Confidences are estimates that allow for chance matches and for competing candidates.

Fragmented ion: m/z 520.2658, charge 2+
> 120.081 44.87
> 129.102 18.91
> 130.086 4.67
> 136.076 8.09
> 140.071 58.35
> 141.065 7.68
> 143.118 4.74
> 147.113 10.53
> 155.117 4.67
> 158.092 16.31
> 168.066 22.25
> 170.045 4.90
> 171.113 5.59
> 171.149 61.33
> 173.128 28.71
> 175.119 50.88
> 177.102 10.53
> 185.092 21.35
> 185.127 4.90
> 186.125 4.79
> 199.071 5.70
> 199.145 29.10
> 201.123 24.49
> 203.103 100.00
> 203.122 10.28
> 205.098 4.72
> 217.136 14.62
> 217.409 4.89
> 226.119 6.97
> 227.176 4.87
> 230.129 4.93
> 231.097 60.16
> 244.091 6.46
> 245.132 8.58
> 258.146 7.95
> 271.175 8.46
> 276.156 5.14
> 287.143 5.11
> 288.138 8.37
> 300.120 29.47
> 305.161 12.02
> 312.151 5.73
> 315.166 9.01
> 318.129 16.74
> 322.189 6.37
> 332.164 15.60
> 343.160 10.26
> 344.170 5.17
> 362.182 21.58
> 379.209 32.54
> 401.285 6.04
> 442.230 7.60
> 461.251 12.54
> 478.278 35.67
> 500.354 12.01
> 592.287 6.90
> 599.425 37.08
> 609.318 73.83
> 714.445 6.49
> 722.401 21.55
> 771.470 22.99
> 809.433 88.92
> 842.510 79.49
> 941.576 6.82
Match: TESIMVGFR, almost certain
PTMs: none
Molecular formula: C45H74N12O14S
Mass error: +0.2 ppm
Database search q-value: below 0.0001
Observed mass: 1038.517 Da
What each peak is: Imm-F = 120.081 | y1-NH3 = 158.092 | internal SI-CO = 173.128 | y1 = 175.119 | internal GF-CO = 177.102 | internal SI = 201.123 | a2 = 203.103 | internal GF = 205.098 | internal IM-CO = 217.136 | b2 = 231.097 | internal IM = 245.132 | internal MVG = 288.138 | b3-H2O = 300.120 | y5(2+) = 305.161 | b3 = 318.129 | y2 = 322.189 | internal SIM = 332.164 | y3-NH3 = 362.182 | y3 = 379.209 | y4-NH3 = 461.251 | y4 = 478.278 | y5-NH3 = 592.287 | y5 = 609.318 | y6 = 722.401 | y7 = 809.433
Probably co-isolated: VVAGDVVIIR [z=2] - b2 = 199.145 | y3 = 401.285 | b5 = 442.230 | y4 = 500.354 | y5 = 599.425 | y7 = 771.470 | y8 = 842.510 | y9 = 941.576

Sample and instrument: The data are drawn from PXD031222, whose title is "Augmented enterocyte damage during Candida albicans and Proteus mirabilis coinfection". Species in the dataset: Candida albicans and Proteus mirabilis HI4320. Recorded for this sample: strain: HI4320; medium: KBM cell culture medium; treatment: none (unconditioned medium); time: 5 h. Digestion enzyme: trypsin. Acquired on Q Exactive HF.